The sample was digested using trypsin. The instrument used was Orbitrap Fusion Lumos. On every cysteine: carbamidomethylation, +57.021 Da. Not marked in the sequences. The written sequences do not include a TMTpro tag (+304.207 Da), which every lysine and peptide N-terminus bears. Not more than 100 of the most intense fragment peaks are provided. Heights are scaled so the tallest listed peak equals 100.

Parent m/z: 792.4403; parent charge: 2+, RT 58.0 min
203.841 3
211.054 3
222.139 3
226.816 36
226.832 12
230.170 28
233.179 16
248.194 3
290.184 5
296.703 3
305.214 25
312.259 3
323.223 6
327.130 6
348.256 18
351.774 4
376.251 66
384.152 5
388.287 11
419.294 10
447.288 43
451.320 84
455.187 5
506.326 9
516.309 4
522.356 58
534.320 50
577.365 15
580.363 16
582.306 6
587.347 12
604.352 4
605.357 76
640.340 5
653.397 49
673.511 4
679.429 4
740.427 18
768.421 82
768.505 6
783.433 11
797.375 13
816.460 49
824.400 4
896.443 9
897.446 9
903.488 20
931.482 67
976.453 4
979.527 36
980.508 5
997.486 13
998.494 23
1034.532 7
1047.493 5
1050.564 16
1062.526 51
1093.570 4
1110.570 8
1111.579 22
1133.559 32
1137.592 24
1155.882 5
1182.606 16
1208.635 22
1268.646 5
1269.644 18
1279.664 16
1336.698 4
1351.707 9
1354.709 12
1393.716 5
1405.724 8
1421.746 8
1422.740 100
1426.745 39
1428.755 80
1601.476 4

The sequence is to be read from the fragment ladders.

The precursor's neutral mass is 1582.866 Da, given m/z 792.4403 and charge 2+.

Reading the y ions from the C-terminus, with water plus a proton (19.018) as the start:
y1 451.320: +432.302 = K(+304.21)
y2 522.356: +71.036 = A
y3 653.397: +131.041 = M
y4 816.460: +163.063 = Y
y5 979.527: +163.067 = Y
y6 1050.564: +71.037 = A
y7 1137.592: +87.028 = S
y8 1208.635: +71.043 = A
What remains between the final y ion and the whole peptide (MH+)? 375.24 = A with the terminal +304.21

b-ion series, N-terminus onward, starting at 1.007 (a proton):
b1 376.251: +375.244 = A with the terminal +304.21
b2 447.288: +71.037 = A
b3 534.320: +87.032 = S
b4 605.357: +71.037 = A
b5 768.421: +163.064 = Y
b6 931.482: +163.061 = Y
b7 1062.526: +131.044 = M
b8 1133.559: +71.033 = A
Going from the last b ion to the whole peptide (MH+ minus water): 432.30 = K(+304.21)

The match is AASAYYMAK (calculated mass 1582.867 Da).

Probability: 99%
Peak identities: 305.214: intact tag | 348.256: a1 | 376.251: b1 | 419.294: a2 | 447.288: b2 | 451.320: y1 | 506.326: a3 | 516.309: b3-H2O | 522.356: y2 | 534.320: b3 | 577.365: a4 | 587.347: b4-H2O | 605.357: b4 | 653.397: y3 | 740.427: a5 | 768.421: b5 | 783.433: parent-H2O 2+ | 816.460: y4 | 903.488: a6 | 931.482: b6 | 979.527: y5 | 1034.532: a7 | 1050.564: y6 | 1062.526: b7 | 1133.559: b8 | 1137.592: y7 | 1208.635: y8